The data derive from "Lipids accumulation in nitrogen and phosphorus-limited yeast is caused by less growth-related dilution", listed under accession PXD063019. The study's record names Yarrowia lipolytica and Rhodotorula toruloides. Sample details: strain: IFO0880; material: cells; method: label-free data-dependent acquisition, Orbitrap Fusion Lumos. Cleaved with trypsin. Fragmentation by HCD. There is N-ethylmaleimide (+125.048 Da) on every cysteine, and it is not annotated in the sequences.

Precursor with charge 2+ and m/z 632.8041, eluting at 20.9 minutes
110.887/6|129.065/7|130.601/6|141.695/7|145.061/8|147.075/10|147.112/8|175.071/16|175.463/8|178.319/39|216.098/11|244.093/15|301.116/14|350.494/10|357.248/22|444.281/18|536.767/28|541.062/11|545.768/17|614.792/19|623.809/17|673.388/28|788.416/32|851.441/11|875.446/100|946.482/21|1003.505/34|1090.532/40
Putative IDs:
#1 SSSGASDGTASPIK (confidence 0.99)
PTMs: none
Elemental formula: C50H85N15O23
Theoretical neutral mass: 1263.5943 Da
Share of listed intensity explained: 76%
Bond coverage: 9 of 13
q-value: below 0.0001
Protein match: Cell wall surface anchor family protein (FGENESH: predicted gene_12.136, A0A0K3CNQ7)
Protein's organism: Rhodotorula toruloides
Observed mass: 1263.594 Da
Marked peaks:
- 875.446: y9
- 1090.532: y12
- 1003.505: y11
- 788.416: y8
- 536.767: y12-18^2+
- 673.388: y7
- 357.248: y3
- 946.482: y10
- 444.281: y4
- 545.768: y12^2+
- 175.071: b2
- 244.093: b3-18
- 301.116: b4-18
- 216.098: internal-SGA
- 147.075: a2
- 145.061: internal-SG
- 147.112: y1
- 129.065: internal-GA